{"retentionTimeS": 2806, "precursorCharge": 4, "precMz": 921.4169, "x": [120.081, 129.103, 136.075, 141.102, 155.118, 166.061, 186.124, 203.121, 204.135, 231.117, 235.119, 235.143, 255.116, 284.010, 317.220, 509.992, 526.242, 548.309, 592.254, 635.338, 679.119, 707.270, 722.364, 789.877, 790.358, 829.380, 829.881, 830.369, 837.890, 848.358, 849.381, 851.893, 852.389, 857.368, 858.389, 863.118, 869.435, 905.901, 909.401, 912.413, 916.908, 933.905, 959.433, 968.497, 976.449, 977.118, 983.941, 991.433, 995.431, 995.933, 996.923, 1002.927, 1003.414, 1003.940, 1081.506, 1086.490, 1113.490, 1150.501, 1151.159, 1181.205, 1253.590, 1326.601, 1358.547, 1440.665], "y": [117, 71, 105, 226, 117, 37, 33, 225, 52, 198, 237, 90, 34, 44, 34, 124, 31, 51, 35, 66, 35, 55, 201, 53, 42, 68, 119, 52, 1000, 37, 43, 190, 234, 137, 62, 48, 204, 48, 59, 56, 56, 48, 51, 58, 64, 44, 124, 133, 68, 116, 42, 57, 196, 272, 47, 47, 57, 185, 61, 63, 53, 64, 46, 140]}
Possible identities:
1. [Carbamyl]-VMIEEEMKEEMKEDVDPHNGADDVFSSSGSLGK (fairly confident, 85%)
Molecular formula: C152H240N40O60S3 | Calculated mass: 3681.6121 Da | Intensity explained: 37% | Cleavages seen: 10 of 32 | Source protein: MRG/MORF4L-binding protein (MRGBP, Q9NV56) | Precursor neutral mass: 3681.638 Da | Order taken from the database: V1-D16, P17-H18, G20-D23, S28-S30, G32-K33
Fragment annotation:
204.135 y2
317.220 y3
548.309 y6
635.338 y7
722.364 y8
869.435 y9
968.497 y10
1326.601 y14
1440.665 y15
837.890 y17²⁺
129.103 y1-H2O
186.124 y2-H2O
829.380 y17-NH3²⁺
995.933 b16-H2O²⁺
1113.490 b18-NH3²⁺
916.908 p-H2O⁴⁺
120.081 immonium F
829.881 y17-NH3²⁺ isotope

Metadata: Material from Homo sapiens was analysed. Proteins were proteolysed with trypsin. Fragmentation = HCD.